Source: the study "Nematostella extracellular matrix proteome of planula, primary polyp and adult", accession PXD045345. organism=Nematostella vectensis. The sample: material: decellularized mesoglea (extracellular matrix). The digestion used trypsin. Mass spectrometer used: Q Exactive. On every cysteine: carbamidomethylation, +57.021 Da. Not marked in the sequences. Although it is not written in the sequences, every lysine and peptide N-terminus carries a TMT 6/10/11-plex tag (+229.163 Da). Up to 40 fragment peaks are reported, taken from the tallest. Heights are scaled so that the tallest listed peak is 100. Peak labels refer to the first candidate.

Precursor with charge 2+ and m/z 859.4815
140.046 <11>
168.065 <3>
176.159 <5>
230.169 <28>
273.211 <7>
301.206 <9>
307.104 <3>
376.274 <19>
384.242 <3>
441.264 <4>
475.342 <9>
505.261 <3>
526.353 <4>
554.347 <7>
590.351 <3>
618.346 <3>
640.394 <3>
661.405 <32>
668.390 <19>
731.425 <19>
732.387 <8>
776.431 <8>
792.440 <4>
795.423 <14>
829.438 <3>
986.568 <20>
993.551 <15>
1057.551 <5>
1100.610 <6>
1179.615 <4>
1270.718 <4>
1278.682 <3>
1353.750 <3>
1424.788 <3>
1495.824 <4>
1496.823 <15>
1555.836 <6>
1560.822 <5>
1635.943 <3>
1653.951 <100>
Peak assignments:
376.27 y1
475.34 y2
661.41 y4
776.43 y5
986.57 y7
1100.61 y8
1270.72 y10
301.21 b1
505.26 b3
618.35 b4
732.39 b5
829.44 b6
1057.55 b8
1353.75 y11-CH4SO
384.24 b2-CH4SO
441.26 b3-CH4SO
554.35 b4-CH4SO
668.39 b5-CH4SO
993.55 b8-CH4SO
1179.62 b10-CH4SO
1278.68 b11-CH4SO
273.21 a1
590.35 a4
230.17 intact tag
Matches:
#1 AM(ox)GLNPIDGEVK [confident]
Explained intensity: 53%; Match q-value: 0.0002; Organism: Nematostella vectensis; Residues the ladder does not order: G9-E10